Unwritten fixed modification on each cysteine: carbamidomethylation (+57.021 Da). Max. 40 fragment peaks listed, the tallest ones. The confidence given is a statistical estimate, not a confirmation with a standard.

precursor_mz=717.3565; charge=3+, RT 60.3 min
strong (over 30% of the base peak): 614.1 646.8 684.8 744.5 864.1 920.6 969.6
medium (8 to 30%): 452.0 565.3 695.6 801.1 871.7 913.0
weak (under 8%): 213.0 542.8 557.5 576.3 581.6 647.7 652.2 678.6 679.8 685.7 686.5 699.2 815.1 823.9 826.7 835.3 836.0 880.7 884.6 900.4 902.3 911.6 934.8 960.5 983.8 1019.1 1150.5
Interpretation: LVIGS[+79.9663]LPAHLS[+79.9663]PHLFGGFK
Estimated confidence: confident
PTMs: phosphorylation on S5 and phosphorylation on S11
Calculated mass: 2149.0527 Da
Explained intensity: 69%
From protein: E3 ubiquitin-protein ligase ZNRF2 (Znrf2, Q71FD5)
Position in protein: 137-155
Organism: Mus musculus
Measured neutral mass: 2149.048 Da
Order taken from the database: G4-S5, P7-S11, P12-F15, G17-K19
Peak labels: 684.8 precursor-H3PO4 3+, 646.8 y17 3+ or y12-H3PO4 2+, 969.6 y17 2+, 744.5 y13 2+, 864.1 y16-H3PO4 2+, 913.0 y16 2+, 695.6 y13-H3PO4 2+ or y12 2+, 565.3 b6-H3PO4, 452.0 y8 2+, 801.1 y14 2+, 871.7 b15 2+, 557.5 y15-H3PO4 3+, 679.8 y18 3+, 835.3 y15-H3PO4 2+, 902.3 y8, 213.0 b2, 960.5 y17-H2O 2+, 900.4 b16 2+, 1150.5 b11-H3PO4

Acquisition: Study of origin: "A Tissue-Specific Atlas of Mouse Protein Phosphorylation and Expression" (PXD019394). Species of origin: Mus musculus. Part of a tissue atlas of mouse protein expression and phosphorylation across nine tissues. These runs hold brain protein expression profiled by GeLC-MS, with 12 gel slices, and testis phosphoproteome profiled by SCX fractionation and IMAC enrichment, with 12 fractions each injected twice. Conditions of this sample: run type: fraction series; material: testis; extract: phosphopeptides, SCX-IMAC enrichment; fraction: 7. The digesting enzyme was trypsin. The instrument was LTQ Orbitrap, and the fragmentation method was CID. Fragments were measured at unit resolution, so match them within 0.5 m/z.